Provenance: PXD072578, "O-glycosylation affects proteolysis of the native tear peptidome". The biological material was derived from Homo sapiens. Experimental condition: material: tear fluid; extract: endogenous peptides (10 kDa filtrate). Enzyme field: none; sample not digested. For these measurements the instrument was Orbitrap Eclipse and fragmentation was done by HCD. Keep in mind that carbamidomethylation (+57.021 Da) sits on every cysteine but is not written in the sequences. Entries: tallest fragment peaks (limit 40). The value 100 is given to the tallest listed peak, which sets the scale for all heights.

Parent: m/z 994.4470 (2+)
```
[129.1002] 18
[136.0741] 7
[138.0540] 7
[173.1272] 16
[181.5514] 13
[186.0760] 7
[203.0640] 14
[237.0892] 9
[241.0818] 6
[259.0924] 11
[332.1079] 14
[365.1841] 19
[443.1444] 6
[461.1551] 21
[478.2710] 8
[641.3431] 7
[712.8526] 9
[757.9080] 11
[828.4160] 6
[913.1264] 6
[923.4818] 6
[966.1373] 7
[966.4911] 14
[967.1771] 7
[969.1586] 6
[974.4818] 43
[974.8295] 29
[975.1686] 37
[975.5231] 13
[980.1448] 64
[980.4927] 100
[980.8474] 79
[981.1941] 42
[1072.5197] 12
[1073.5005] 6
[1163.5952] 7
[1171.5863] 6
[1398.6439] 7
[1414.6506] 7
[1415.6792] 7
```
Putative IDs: {"SDEEIQDVSGTWYLKAM(ox)": 0.99}
Formula: C86H130N20O32S
Precursor mass error: -4.3 ppm
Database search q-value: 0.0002
Precursor neutral mass: 1986.879 Da
Fragment ions:
  136.07 imm Y
  203.06 b2
  237.09 y2
  332.11 b3
  365.18 y3
  443.14 b4-H2O
  461.16 b4
  478.27 y4
  641.34 y5
  1072.52 y9
  1171.59 y10
  1414.65 y12